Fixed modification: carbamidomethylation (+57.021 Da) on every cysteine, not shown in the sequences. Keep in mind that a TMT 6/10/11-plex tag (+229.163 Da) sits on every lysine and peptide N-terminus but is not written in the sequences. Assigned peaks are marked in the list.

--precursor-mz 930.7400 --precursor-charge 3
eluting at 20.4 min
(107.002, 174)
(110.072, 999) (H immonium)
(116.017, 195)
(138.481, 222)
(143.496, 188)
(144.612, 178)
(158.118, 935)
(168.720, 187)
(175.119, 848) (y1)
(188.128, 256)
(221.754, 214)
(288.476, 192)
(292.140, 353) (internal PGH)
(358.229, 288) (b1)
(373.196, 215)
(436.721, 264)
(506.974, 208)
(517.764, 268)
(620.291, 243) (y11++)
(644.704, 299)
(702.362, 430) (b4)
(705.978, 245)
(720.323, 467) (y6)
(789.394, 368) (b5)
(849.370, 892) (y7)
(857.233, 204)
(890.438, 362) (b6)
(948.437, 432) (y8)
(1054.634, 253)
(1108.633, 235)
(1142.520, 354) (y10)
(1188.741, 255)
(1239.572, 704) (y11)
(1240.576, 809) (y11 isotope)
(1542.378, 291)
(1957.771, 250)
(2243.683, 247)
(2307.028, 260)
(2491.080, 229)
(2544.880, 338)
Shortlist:
- QTENSTEDADCAPGHVEQNTSDR (very likely, 90%)
Mods: only the fixed ones; Chemical formula: C106[13C]4H173N34[15N]O48S; Theoretical neutral mass: 2789.1997 Da; Cleavages seen: 10 of 22; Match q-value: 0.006; Protein match: E3 ubiquitin-protein ligase Praja-2 (Pja2, Q80U04); Residues: 277-299; Order taken from the database: T2-N4, E7-A12, G14-H15, Q18-D22

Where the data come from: Sample source (organism): Mus musculus. The sample: strain: C57BL/6 background; material: tibialis anterior muscle; health: mixed: healthy and Duchenne muscular dystrophy models; time: 16 weeks of age; multiplexed genotypes: wild type, mdx, mdx52 (3 mice each); fraction: IEF fraction 15. The proteins were cleaved with trypsin. How were the spectra acquired? On Q Exactive, using HCD.